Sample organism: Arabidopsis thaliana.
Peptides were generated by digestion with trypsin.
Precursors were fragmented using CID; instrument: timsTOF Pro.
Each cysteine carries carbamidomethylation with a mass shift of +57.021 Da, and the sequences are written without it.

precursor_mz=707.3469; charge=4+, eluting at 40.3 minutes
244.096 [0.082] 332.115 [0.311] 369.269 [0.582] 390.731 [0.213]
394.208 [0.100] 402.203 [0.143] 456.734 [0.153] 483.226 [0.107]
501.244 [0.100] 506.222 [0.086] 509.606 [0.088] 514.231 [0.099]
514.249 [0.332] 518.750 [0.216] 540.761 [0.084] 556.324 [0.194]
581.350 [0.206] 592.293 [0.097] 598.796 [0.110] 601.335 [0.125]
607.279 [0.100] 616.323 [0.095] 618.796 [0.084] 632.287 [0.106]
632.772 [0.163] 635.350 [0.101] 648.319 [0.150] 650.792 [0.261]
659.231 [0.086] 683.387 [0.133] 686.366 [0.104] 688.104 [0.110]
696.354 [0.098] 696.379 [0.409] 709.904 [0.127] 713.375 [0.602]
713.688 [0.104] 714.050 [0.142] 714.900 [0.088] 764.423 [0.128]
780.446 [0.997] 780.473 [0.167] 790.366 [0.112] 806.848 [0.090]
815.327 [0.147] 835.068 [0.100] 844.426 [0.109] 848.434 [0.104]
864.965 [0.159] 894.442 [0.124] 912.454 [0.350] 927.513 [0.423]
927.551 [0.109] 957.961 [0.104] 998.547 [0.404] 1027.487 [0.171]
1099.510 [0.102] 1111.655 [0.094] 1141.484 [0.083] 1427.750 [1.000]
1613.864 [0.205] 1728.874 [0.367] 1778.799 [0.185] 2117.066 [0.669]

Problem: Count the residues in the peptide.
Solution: Number of residues: 27.

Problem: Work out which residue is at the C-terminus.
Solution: That is lysine (K).

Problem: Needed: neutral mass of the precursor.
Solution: By the relation M = (m/z − 1.00728) × 4, M is 2825.358 Da.

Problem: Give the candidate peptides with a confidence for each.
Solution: LVRPDDTDDADSVGDGSLAFPNHVSVK - 0.99

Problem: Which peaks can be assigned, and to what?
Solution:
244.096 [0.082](unknown) 332.115 [0.311](DDT internal) 369.269 [0.582](b3) 390.731 [0.213](y7^2)
394.208 [0.100](unknown) 402.203 [0.143](unknown) 456.734 [0.153](b8^2) 483.226 [0.107](unknown)
501.244 [0.100](unknown) 506.222 [0.086](unknown) 509.606 [0.088](y15^3) 514.231 [0.099](unknown)
514.249 [0.332](b9^2) 518.750 [0.216](unknown) 540.761 [0.084](b10-H2O^2) 556.324 [0.194](y10^2)
581.350 [0.206](b5) 592.293 [0.097](unknown) 598.796 [0.110](unknown) 601.335 [0.125](unknown)
607.279 [0.100](b11^2) 616.323 [0.095](unknown) 618.796 [0.084](unknown) 632.287 [0.106](unknown)
632.772 [0.163](unknown) 635.350 [0.101](unknown) 648.319 [0.150](unknown) 650.792 [0.261](b12^2)
659.231 [0.086](unknown) 683.387 [0.133](y6) 686.366 [0.104](unknown) 688.104 [0.110](unknown)
696.354 [0.098](unknown) 696.379 [0.409](b6) 709.904 [0.127](unknown) 713.375 [0.602](unknown)
713.688 [0.104](unknown) 714.050 [0.142](unknown) 714.900 [0.088](unknown) 764.423 [0.128](unknown)
780.446 [0.997](y7) 780.473 [0.167](unknown) 790.366 [0.112](unknown) 806.848 [0.090](unknown)
815.327 [0.147](unknown) 835.068 [0.100](unknown) 844.426 [0.109](unknown) 848.434 [0.104](unknown)
864.965 [0.159](unknown) 894.442 [0.124](b8-H2O) 912.454 [0.350](b8) 927.513 [0.423](y8)
927.551 [0.109](unknown) 957.961 [0.104](y19^2) 998.547 [0.404](y9) 1027.487 [0.171](b9)
1099.510 [0.102](unknown) 1111.655 [0.094](y10) 1141.484 [0.083](unknown) 1427.750 [1.000](y14)
1613.864 [0.205](y16) 1728.874 [0.367](y17) 1778.799 [0.185](unknown) 2117.066 [0.669](unknown)

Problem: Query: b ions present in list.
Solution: b3, b5, b6, b8, b9, b11 and b12.

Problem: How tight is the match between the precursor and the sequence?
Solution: From the calculated m/z, 707.3440, an error of +4.1 ppm follows.

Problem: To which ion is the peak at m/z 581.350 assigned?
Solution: That peak, m/z 581.350, is b5: the first 5 residues (LVRPD), charge 1+.